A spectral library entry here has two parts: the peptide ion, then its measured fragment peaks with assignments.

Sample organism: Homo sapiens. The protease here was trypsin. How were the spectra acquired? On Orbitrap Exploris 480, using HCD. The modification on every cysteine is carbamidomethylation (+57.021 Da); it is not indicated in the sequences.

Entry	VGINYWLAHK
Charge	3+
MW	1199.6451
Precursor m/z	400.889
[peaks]
• 123.117,10
• 124.112,3
• 129.102,8 a2
• 136.076,19 immonium Y
• 143.094,5
• 143.118,42
• 147.113,10 y1
• 157.097,6 b2
• 159.092,25 immonium W
• 171.113,10
• 193.139,6
• 200.165,4
• 202.107,14
• 209.103,7
• 213.033,22
• 227.290,5
• 227.296,100
• 228.134,7
• 250.119,7
• 266.161,9 y2-H2O
• 284.172,15 y2
• 285.156,13 int(GIN)
• 322.187,6 int(LAH)
• 355.209,16 y3
• 384.224,4 b4
• 409.222,4 y6++
• 418.995,76
• 448.219,6 int(GINY)
• 464.193,3 int(NYW)
• 466.242,13 y7++
• 468.293,20 y4
• 522.785,4 y8++
• 542.783,4 y9-NH3++
• 547.288,3 b5
• 551.296,19 y9++
• 585.374,8
• 654.372,19 y5
• 817.435,17 y6
• 914.451,4 y7-NH3
• 931.478,23 y7
ID confidence: almost certain, 99%